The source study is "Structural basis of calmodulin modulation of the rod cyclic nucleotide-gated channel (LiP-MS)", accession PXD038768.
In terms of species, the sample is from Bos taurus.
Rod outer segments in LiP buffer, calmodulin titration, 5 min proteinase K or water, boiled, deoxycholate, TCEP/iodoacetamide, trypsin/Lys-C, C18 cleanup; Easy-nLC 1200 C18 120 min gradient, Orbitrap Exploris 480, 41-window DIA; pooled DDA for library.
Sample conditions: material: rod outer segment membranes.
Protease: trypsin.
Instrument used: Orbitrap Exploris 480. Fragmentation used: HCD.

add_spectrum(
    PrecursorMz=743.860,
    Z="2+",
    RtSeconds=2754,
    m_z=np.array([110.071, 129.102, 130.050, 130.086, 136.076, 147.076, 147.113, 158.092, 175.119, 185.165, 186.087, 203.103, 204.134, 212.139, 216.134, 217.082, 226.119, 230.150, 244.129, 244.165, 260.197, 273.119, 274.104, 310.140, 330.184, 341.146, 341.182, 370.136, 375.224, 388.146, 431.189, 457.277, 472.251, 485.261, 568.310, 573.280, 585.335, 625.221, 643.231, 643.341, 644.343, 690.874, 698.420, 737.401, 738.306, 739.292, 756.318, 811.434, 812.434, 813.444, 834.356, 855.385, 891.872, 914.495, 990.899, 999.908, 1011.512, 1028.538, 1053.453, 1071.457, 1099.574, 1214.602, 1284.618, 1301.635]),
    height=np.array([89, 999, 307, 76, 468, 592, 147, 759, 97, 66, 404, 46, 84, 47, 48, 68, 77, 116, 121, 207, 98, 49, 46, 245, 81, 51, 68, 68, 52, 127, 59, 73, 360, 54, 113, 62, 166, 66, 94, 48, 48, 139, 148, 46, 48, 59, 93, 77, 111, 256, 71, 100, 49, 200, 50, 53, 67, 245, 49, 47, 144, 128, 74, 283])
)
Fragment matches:
- 129.102: y1-H2O
- 130.086: y1-NH3
- 147.113: y1
- 158.092: a2
- 186.087: b2
- 217.082: TD internal
- 244.165: y2
- 273.119: b3
- 274.104: ASD internal
- 341.182: y3-NH3
- 370.136: b4-H2O
- 388.146: b4
- 472.251: y5
- 568.310: y6-NH3
- 585.335: y6
- 698.420: y7
- 813.444: y8
- 914.495: y9
- 1011.512: y10-NH3
- 1028.538: y10
- 1099.574: y11
- 1214.602: y12
- 1284.618: y13-NH3
- 1301.635: y13
Peptide call: [Carbamidomethyl]-GASDANTDLIGGNPK
Certainty: favoured
Other candidates: -